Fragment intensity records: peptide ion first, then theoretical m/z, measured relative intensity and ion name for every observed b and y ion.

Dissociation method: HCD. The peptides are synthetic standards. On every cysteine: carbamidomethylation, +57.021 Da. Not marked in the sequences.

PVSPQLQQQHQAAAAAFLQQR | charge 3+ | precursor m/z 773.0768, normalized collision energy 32
(175.119, 118) = y1, (197.128, 53) = b2, (284.160, 268) = b3, (303.178, 38) = y2, (381.213, 21) = b4, (431.236, 92) = y3, (509.272, 15) = b5, (544.320, 82) = y4
(572.299, 15) = b10++, (636.328, 25) = b11++, (656.349, 70) = y12++, (671.847, 24) = b12++, (691.389, 152) = y5, (707.365, 46) = b13++, (720.379, 18) = y13++, (762.426, 201) = y6
(784.408, 21) = y14++, (833.463, 261) = y7, (848.437, 69) = y15++, (904.500, 262) = y8, (904.979, 211) = y16++, (969.009, 73) = y17++, (975.537, 285) = y9, (1017.535, 1000) = y18++
(1046.574, 370) = y10, (1174.633, 215) = y11, (1311.692, 174) = y12, (1439.750, 48) = y13, (1567.809, 35) = y14

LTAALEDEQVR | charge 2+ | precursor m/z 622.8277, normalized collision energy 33
(175.119, 155) = y1, (215.139, 297) = b2, (274.187, 49) = y2, (286.176, 116) = b3, (357.213, 234) = b4, (402.246, 109) = y3, (444.725, 49) = y7++, (470.297, 24) = b5
(480.243, 10) = y8++, (515.762, 4) = y9++, (531.289, 379) = y4, (599.340, 3) = b6, (646.315, 531) = y5, (775.358, 1000) = y6, (888.442, 832) = y7, (959.479, 636) = y8
(1030.516, 865) = y9, (1131.564, 155) = y10

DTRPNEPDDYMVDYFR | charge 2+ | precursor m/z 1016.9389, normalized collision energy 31
(175.119, 145) = y1, (373.183, 83) = b3, (485.251, 243) = y3, (713.321, 47) = b6, (810.374, 46) = b7, (830.851, 46) = y13++, (925.401, 103) = b8, (959.425, 1000) = y15++
(993.450, 218) = y7, (1040.428, 133) = b9, (1108.477, 84) = y8, (1320.557, 142) = y10, (1433.600, 54) = b12, (1548.627, 102) = b13, (1660.695, 114) = y13